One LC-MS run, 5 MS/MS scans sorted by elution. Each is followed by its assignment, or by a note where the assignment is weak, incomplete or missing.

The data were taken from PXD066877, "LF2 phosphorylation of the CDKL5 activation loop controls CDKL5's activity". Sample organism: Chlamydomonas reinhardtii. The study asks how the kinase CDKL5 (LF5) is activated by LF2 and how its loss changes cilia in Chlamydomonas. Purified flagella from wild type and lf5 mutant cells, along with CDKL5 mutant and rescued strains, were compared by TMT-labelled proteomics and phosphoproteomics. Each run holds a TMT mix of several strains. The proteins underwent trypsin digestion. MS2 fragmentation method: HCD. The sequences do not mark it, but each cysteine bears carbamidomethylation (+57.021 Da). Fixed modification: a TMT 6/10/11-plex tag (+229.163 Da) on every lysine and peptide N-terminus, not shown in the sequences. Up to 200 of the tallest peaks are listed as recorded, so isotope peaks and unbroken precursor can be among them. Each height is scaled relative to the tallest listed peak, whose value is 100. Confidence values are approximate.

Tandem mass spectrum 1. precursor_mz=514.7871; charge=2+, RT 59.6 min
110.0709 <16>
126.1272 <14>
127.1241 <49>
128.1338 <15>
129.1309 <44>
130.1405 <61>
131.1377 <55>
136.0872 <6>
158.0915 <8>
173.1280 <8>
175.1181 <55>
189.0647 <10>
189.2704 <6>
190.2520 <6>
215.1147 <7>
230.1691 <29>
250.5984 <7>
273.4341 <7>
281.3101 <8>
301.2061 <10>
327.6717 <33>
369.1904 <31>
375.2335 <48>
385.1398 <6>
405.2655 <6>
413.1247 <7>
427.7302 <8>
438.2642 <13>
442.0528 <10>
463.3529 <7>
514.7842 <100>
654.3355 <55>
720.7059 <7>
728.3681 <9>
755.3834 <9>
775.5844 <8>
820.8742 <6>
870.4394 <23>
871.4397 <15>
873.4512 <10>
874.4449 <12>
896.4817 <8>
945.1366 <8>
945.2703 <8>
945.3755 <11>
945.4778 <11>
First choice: AHTDTVR - 50%
Neutral mass: 1027.560 Da
Marked peaks:
110.0709  imm H
126.1272  reporter
127.1241  reporter
128.1338  reporter
129.1309  reporter
130.1405  reporter
131.1377  reporter
158.0915  y_1-17
175.1181  y_1
230.1691  tag ion
301.2061  b_1
327.6717  b_4^2+
369.1904  b_5-18^2+
375.2335  y_3
427.7302  b_6^2+
438.2642  b_2
514.7842  precursor^2+
654.3355  b_4
728.3681  y_6
755.3834  b_5

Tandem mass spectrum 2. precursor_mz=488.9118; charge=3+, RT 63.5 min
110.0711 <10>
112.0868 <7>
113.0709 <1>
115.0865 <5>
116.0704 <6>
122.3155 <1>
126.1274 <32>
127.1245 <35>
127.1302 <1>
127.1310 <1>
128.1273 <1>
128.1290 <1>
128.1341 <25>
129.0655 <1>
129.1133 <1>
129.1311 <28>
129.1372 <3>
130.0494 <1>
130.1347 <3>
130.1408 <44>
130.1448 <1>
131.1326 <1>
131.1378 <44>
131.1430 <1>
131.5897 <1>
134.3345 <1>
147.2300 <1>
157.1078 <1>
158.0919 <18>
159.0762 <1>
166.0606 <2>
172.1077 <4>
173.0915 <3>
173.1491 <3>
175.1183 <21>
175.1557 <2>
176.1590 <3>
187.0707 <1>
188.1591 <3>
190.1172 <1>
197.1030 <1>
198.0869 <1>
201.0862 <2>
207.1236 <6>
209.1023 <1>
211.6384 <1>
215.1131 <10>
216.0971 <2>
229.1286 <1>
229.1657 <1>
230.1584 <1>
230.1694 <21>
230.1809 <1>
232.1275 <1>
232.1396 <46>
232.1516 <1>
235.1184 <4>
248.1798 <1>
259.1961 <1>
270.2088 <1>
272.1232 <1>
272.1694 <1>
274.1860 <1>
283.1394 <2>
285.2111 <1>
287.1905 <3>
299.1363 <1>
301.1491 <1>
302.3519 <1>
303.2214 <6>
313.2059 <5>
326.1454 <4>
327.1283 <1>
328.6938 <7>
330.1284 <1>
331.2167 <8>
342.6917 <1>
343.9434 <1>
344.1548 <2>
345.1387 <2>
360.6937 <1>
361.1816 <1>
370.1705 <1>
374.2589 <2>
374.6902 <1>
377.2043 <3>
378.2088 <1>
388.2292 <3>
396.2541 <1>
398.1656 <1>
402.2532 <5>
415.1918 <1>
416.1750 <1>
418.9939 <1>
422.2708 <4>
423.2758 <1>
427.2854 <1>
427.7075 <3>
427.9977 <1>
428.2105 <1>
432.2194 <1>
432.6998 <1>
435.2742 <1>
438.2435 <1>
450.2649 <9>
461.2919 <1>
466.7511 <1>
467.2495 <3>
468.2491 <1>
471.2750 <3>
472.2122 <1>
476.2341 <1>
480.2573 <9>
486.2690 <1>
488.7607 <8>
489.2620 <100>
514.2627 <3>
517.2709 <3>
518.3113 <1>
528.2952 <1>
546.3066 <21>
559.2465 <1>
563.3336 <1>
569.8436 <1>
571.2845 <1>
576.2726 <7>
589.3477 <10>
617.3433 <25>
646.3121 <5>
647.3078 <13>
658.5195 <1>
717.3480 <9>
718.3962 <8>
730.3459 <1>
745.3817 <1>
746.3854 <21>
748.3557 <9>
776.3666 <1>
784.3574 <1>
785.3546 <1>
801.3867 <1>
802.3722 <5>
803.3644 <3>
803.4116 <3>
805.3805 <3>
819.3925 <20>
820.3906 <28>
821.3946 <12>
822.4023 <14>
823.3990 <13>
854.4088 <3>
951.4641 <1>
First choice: M[Oxidation]HPHAEEAAAR - 95%
Matched intensity: 39% | Protein's organism: Chlamydomonas reinhardtii | Neutral mass: 1463.714 Da | Residues the ladder does not order: none
Marked peaks:
110.0711  imm H
112.0868  imm R-17
126.1274  reporter
127.1245  reporter
127.1302  reporter
127.1310  reporter
128.1273  reporter
128.1290  reporter
128.1341  reporter
129.1133  imm R
129.1311  reporter
129.1372  reporter
130.1347  reporter
130.1408  reporter
130.1448  reporter
131.1326  reporter
131.1378  reporter
131.1430  reporter
157.1078  y_1-18
158.0919  y_1-17
175.1183  y_1
229.1286  y_2-17
230.1694  tag ion
374.6902  b_4^2+
377.2043  b_1
378.2088  b_1 iso1
388.2292  y_4
427.7075  y_8^2+
428.2105  y_8^2+ iso1
450.2649  b_2-64
476.2341  y_9^2+
486.2690  a_2
514.2627  b_2
517.2709  y_5
646.3121  y_6
717.3480  y_7
854.4088  y_8
951.4641  y_9

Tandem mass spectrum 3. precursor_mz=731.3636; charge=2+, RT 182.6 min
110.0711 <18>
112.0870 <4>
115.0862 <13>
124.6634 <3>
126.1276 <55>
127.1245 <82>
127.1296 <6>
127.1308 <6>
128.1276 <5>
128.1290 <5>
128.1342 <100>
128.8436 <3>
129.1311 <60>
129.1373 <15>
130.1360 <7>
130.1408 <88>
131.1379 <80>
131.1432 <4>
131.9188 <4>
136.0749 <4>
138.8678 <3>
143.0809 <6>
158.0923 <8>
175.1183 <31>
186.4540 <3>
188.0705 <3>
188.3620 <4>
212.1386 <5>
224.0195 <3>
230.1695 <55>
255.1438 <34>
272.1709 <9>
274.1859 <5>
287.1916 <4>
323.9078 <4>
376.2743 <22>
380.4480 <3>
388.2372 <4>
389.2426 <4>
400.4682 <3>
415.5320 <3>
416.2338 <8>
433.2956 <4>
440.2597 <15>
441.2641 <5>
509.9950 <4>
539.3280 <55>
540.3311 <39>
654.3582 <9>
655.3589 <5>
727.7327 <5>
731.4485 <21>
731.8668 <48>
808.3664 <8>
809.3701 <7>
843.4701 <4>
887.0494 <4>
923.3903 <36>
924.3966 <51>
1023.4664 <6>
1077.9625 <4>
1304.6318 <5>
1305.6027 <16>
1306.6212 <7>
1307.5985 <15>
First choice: GEGYGDDVPAPR - 90%
Matched intensity: 74% | Protein's organism: Chlamydomonas reinhardtii | Neutral mass: 1460.713 Da | Residues the ladder does not order: G3-D6, P9-A10
Marked peaks:
112.0870  imm R-17
126.1276  reporter
127.1245  reporter
127.1296  reporter
127.1308  reporter
128.1276  reporter
128.1290  reporter
128.1342  reporter
129.1311  reporter
129.1373  reporter
130.1360  reporter
130.1408  reporter
131.1379  reporter
131.1432  reporter
136.0749  imm Y
158.0923  y_1-17
175.1183  y_1
230.1695  tag ion
255.1438  y_2-17
272.1709  y_2
287.1916  b_1
388.2372  a_2
416.2338  b_2
440.2597  y_4
441.2641  y_4 iso1
539.3280  y_5
540.3311  y_5 iso1
654.3582  y_6
655.3589  y_6 iso1
808.3664  b_6
809.3701  b_6 iso1
923.3903  b_7

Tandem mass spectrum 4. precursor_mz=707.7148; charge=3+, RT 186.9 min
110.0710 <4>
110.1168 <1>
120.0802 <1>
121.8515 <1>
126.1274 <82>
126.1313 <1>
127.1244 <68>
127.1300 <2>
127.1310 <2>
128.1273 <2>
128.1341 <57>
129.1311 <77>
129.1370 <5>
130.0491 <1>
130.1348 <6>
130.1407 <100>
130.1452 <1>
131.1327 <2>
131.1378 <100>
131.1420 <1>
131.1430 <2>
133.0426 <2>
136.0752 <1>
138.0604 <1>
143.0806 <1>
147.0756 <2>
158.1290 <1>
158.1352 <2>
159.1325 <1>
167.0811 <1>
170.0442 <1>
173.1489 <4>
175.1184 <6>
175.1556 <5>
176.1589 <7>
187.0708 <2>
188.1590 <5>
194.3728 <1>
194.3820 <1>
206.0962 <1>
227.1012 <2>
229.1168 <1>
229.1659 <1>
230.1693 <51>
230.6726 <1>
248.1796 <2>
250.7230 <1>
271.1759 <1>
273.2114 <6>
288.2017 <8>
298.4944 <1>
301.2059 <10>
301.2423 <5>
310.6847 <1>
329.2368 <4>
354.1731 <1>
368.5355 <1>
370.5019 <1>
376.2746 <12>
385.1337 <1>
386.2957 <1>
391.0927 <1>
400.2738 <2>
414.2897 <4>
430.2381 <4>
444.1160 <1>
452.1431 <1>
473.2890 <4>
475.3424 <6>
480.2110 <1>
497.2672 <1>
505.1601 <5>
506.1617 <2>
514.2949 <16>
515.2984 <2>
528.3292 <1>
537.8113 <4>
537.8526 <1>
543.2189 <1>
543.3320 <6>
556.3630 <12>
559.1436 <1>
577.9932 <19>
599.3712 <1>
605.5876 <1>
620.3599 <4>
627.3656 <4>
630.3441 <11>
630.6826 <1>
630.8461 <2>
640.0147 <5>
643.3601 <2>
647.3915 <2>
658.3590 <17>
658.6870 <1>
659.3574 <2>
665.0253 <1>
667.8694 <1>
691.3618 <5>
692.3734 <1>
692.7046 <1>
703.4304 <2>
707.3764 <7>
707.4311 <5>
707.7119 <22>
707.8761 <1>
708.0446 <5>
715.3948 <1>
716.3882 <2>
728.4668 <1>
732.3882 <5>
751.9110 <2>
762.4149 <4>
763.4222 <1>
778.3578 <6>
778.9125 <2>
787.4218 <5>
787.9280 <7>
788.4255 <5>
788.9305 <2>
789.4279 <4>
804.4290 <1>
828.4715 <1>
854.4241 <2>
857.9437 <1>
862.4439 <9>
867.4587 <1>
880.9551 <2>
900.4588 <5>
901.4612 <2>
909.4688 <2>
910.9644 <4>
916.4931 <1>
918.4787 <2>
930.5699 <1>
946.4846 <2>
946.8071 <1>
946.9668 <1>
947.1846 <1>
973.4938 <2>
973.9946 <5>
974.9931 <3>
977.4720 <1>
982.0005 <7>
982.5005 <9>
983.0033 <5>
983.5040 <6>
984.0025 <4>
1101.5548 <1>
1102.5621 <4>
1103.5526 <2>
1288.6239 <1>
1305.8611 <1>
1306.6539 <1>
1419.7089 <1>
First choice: ALEDEKDKDGEGQ - 90%
Matched intensity: 66% | Protein's organism: Chlamydomonas reinhardtii | Neutral mass: 2120.123 Da | Residues the ladder does not order: K8-G12
Marked peaks:
126.1274  reporter
126.1313  reporter
127.1244  reporter
127.1300  reporter
127.1310  reporter
128.1273  reporter
128.1341  reporter
129.1311  reporter
129.1370  reporter
130.1348  reporter
130.1407  reporter
130.1452  reporter
131.1327  reporter
131.1378  reporter
131.1420  reporter
131.1430  reporter
147.0756  y_1
187.0708  y_2-17
230.1693  tag ion
273.2114  a_1
301.2059  b_1
386.2957  a_2
414.2897  b_2
543.3320  b_3
630.3441  b_7^2+
630.8461  b_7^2+ iso1
658.3590  b_4
659.3574  int KDGE
667.8694  y_8^2+
707.7119  precursor^3+
708.0446  precursor^3+ iso1
732.3882  y_9^2+
854.4241  y_11^2+
862.4439  y_6
910.9644  y_12^2+
977.4720  y_7

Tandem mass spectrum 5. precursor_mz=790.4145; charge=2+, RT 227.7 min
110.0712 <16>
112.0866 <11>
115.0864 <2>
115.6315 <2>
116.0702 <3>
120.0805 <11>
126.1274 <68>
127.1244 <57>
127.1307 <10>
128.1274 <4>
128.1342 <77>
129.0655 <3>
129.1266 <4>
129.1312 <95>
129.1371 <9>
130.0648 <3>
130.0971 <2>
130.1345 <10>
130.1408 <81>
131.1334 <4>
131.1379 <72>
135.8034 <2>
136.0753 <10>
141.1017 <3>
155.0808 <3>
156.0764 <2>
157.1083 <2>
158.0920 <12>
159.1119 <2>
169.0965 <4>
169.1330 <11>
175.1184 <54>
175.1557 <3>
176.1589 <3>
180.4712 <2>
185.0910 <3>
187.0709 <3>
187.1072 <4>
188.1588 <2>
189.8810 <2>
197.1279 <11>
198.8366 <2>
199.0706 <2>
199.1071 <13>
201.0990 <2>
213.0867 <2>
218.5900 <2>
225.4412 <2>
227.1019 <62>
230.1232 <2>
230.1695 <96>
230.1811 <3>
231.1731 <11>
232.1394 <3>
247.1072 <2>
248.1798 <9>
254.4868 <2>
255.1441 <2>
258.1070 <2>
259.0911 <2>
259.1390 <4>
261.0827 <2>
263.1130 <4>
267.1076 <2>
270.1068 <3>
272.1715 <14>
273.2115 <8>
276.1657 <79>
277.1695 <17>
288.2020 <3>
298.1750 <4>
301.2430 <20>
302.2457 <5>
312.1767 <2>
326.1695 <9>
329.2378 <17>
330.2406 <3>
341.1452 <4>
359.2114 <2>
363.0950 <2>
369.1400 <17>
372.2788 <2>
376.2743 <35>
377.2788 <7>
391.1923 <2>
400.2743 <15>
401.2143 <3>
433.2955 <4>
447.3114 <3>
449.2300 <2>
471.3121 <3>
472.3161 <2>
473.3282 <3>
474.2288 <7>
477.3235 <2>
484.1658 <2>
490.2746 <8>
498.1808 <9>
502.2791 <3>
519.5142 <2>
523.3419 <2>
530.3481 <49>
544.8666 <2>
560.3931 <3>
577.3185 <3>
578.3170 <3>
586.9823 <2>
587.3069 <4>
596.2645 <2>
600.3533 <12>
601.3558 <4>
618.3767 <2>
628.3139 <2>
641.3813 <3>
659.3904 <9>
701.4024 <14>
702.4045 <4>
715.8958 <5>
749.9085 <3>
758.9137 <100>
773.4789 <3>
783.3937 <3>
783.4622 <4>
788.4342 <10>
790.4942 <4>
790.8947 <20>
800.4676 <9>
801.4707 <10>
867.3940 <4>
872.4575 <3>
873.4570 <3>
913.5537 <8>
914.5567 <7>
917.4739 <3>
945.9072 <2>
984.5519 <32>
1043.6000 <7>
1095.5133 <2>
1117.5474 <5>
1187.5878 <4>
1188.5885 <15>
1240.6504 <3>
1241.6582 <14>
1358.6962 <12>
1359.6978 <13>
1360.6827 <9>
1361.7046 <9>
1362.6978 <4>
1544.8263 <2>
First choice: VAAETVLEM[Oxidation]DTR - 95%
Matched intensity: 54% | Protein's organism: Chlamydomonas reinhardtii | Neutral mass: 1578.814 Da | Residues the ladder does not order: E8-M9
Marked peaks:
112.0866  imm R-17
126.1274  reporter
127.1244  reporter
127.1307  reporter
128.1274  reporter
128.1342  reporter
129.1266  reporter
129.1312  reporter
129.1371  reporter
130.1345  reporter
130.1408  reporter
131.1334  reporter
131.1379  reporter
157.1083  y_1-18
158.0920  y_1-17
175.1184  y_1
230.1695  tag ion
231.1731  tag ion iso1
259.1390  y_2-17
276.1657  y_2
277.1695  y_2 iso1
301.2430  a_1
302.2457  a_1 iso1
329.2378  b_1
330.2406  b_1 iso1
372.2788  a_2
391.1923  y_3
400.2743  b_2
471.3121  b_3
472.3161  b_3 iso1
474.2288  y_4-64
600.3533  b_4
601.3558  b_4 iso1
701.4024  b_5
702.4045  b_5 iso1
800.4676  b_6
913.5537  b_7
914.5567  b_7 iso1
1187.5878  y_11-64
1240.6504  b_10-64